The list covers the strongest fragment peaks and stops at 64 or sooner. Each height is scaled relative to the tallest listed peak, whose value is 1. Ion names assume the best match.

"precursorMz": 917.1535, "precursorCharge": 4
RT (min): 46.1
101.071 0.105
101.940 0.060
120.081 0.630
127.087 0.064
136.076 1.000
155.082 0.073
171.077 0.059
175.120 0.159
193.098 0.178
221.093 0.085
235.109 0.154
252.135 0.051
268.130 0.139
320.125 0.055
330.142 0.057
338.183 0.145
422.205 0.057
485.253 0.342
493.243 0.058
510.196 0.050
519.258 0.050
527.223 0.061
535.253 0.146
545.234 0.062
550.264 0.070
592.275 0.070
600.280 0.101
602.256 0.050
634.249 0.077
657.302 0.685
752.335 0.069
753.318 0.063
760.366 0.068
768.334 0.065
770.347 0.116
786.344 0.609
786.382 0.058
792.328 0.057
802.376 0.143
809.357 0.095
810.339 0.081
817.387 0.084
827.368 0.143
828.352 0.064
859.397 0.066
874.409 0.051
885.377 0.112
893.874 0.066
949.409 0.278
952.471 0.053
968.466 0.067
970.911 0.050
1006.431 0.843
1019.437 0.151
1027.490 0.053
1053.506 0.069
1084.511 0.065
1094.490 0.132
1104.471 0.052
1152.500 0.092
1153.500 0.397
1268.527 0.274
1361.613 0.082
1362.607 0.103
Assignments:
175.120  y1
338.183  y2
485.253  y3
600.280  y4
657.302  y5
786.344  y6
949.409  y7
1006.431  y8
1153.500  y9
1268.527  y10
893.874  y16^2
970.911  y18^2
1019.437  y19^2
1104.471  y21^2
330.142  b4
545.234  b6
602.256  b7
770.347  b9
827.368  b10
1094.490  b13
1361.613  b16
768.334  y6-18
527.223  b6-18
752.335  b9-18
753.318  b9-17
809.357  b10-18
810.339  b10-17
127.087  int. GP-28
155.082  int. GP
171.077  int. P(ox)G
193.098  int. GY-28
221.093  int. GY
252.135  int. GPP
268.130  int. GPP(ox)
320.125  int. DFG
422.205  int. P(ox)GPPG
493.243  int. PAGPP(ox)G
519.258  int. PP(ox)GPPG
535.253  int. PP(ox)GPP(ox)G
101.071  immonium Q
120.081  immonium F
136.076  immonium Y
1362.607  b16 isotope
Best candidate: GSQGSQGPAGPP(ox)GPP(ox)GPP(ox)GPPGPSGGGYDFGYEGDFYR (60%)
Precursor neutral mass: 3664.585 Da

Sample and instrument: Sample details: organism: Panthera tigris; material: bone; setting: modern museum specimen; extract: ammonium bicarbonate extraction, trypsin digestion. Cleavage enzyme: trypsin. Mass spectrometer: Orbitrap Exploris 480. Fragmentation method: HCD.